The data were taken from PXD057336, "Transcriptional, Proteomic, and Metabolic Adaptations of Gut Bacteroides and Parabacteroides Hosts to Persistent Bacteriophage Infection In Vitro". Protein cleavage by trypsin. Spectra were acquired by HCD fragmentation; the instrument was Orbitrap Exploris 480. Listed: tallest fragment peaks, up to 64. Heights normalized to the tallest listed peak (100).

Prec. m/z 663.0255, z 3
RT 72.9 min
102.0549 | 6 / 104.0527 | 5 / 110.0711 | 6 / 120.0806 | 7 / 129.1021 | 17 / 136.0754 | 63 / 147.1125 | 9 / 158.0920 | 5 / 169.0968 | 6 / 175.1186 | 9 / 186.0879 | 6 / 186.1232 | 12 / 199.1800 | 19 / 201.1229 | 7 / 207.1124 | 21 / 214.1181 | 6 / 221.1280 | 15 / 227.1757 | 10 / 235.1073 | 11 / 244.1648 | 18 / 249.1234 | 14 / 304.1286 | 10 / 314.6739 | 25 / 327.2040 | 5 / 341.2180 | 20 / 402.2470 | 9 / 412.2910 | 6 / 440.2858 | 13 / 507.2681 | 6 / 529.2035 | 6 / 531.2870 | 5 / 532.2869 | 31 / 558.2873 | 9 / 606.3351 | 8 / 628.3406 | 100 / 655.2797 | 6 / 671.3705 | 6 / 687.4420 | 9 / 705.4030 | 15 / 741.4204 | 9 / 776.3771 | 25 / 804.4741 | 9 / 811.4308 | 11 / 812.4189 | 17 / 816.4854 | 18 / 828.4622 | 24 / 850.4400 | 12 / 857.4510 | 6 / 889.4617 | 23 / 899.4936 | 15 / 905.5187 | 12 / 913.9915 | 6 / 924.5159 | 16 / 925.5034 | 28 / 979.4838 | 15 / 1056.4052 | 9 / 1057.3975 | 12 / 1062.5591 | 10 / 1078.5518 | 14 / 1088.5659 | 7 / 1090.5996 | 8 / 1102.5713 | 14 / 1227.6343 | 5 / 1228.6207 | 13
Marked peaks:
- 175.1186: y1
- 402.2470: y4
- 531.2870: y5
- 628.3406: y6
- 314.6739: y6++
- 741.4204: y7
- 828.4622: y8
- 899.4936: y9
- 1062.5591: y10
- 811.4308: b8
- 924.5159: b9
- 158.0920: y1-NH3
- 1227.6343: b12-H2O
- 1228.6207: b12-NH3
- 812.4189: b16-H2O++
- 102.0549: immonium E
- 136.0754: immonium Y
- 532.2869: y5 isotope
First choice: KLSPENAAIYASLPEGVAR with an M+1 precursor
How sure: 50%
Other possibilities: KLSPEN(+0.98)AAIYASLPEGVAR [35%]
Protein's organism: Bacteroides intestinalis
Precursor neutral mass: 1986.055 Da (M+1 peak)